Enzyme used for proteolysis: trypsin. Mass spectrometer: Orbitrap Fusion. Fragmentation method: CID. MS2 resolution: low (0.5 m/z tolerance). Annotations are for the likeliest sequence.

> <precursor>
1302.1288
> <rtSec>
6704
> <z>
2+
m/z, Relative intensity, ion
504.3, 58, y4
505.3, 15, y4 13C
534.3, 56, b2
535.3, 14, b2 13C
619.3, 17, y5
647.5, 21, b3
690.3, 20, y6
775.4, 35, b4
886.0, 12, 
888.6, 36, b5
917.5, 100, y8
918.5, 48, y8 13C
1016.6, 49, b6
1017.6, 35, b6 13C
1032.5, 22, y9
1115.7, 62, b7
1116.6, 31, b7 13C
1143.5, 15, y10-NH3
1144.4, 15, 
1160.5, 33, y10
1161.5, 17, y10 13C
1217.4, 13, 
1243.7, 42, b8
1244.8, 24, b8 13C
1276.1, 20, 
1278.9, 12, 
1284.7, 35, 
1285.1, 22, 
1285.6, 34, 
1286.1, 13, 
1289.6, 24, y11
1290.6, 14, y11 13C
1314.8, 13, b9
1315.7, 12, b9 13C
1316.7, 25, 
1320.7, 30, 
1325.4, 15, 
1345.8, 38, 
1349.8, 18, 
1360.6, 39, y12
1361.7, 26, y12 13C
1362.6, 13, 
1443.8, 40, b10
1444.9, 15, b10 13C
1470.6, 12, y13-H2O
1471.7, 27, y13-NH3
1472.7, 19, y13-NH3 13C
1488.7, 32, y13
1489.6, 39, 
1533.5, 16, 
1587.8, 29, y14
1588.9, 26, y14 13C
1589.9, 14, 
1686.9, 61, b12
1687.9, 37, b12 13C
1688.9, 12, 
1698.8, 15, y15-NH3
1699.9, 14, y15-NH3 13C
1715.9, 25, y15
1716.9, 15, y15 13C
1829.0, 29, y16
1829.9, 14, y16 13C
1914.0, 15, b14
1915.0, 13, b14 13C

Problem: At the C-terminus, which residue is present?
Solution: Arginine, symbol R.

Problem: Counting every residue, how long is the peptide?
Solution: The peptide has 20 residues.

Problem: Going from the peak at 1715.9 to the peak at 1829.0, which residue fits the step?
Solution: That is a gap of 113.1, so it matches leucine or isoleucine (L/I) (residue mass 113.1).

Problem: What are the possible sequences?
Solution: (itraq8)-NDLQLQVQAEQDNLADAEER, probability 99%

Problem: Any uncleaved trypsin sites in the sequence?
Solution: None present.